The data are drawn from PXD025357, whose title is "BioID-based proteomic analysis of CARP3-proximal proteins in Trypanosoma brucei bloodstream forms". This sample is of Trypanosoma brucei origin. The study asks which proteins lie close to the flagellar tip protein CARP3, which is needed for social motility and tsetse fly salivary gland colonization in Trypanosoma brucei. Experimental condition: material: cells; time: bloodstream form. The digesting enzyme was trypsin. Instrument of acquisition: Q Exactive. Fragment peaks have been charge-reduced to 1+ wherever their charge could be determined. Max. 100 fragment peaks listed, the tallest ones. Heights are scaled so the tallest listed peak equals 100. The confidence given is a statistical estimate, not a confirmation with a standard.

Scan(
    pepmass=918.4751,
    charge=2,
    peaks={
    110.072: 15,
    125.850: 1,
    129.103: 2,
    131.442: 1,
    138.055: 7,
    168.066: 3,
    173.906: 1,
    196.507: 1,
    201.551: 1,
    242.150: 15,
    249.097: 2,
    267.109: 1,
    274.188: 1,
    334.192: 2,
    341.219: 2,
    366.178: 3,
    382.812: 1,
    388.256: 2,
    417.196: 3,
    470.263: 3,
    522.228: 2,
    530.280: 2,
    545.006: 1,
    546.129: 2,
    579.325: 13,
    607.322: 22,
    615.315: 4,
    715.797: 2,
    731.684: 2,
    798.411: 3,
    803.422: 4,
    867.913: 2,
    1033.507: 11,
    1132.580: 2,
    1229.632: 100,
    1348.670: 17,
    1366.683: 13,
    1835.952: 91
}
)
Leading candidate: LQVEHPVTEQVC(+71.04)QVR
Certainty: moderate
Could also be: n/a
Peak assignments: 274.188 (y2 +VR); 803.422 (y6); 1033.507 (y8 +TE); 1132.580 (y9 +V); 1229.632 (y10 +P); 615.315 (y10^2); 1366.683 (y11 +H); 242.150 (b2 +LQ); 341.219 (b3 +V); 470.263 (b4 +E); 607.322 (b5 +H); 1348.670 (y11-H2O); 579.325 (a5); 1835.952 (precursor); 249.097 (internal-EH-H2O); 267.109 (internal-EH); 366.178 (internal-VEH); 110.072 (imm H)